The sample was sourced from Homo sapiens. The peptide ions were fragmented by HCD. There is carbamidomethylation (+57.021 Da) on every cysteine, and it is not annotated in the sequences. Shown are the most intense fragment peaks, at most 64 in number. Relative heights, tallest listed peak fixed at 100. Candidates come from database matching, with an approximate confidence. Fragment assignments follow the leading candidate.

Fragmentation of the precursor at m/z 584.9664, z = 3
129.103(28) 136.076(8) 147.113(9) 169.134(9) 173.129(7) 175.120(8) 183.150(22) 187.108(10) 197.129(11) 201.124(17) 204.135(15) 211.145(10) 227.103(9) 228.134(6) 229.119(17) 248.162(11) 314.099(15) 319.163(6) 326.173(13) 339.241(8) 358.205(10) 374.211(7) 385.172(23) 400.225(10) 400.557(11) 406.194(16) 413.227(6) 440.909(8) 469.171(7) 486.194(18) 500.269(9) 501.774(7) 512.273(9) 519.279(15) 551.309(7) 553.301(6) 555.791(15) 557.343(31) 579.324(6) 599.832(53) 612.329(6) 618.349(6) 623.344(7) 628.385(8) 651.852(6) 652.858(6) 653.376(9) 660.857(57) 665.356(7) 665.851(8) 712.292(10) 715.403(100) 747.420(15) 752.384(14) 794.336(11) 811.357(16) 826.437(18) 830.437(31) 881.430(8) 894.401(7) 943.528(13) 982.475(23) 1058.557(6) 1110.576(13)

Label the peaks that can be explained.
147.113 y1 +K; 204.135 y2 +G; 319.163 y3 +D; 406.194 y4 +S; 519.279 y5 +L; 618.349 y6 +V; 715.403 y7 +P; 358.205 y7^2; 486.194 b5; 712.292 b7 +PE; 811.357 b8 +V; 129.103 y1-H2O; 187.108 y2-NH3; 826.437 y8-NH3; 413.227 y8-H2O^2; 660.857 y13-H2O^2; 469.171 b5-NH3; 794.336 b8-NH3; 326.173 internal PEV; 512.273 internal PVLSD; 553.301 internal PEVVQ

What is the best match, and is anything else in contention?
ANDNAPEVVQPVLSDGK
Probability correct: 0.99